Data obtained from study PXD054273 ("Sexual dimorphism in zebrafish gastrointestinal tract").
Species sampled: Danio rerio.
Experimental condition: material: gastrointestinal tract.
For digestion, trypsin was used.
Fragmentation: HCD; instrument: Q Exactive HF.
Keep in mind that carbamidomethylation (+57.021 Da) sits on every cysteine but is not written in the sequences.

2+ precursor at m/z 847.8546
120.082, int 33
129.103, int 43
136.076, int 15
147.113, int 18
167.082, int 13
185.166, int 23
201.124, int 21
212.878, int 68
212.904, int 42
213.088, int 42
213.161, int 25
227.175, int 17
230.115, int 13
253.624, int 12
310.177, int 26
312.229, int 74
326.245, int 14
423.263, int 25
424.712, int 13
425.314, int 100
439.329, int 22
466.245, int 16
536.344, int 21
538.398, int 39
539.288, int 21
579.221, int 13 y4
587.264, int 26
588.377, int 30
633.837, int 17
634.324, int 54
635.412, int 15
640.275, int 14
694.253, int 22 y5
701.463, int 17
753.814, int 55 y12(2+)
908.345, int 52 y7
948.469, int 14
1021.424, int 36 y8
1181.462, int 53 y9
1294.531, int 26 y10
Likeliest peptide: STPDLCIDVDECDR
Estimated confidence: very high
Next best: none close
PTMs: only the fixed ones; Formula: C66H107N19O29S2; Share of listed intensity explained: 21%; Bond coverage: 7 of 13; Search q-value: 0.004; Organism: Danio rerio; Order not shown by the fragments: S1-T2, P3-D4, D8-V9, E11-R14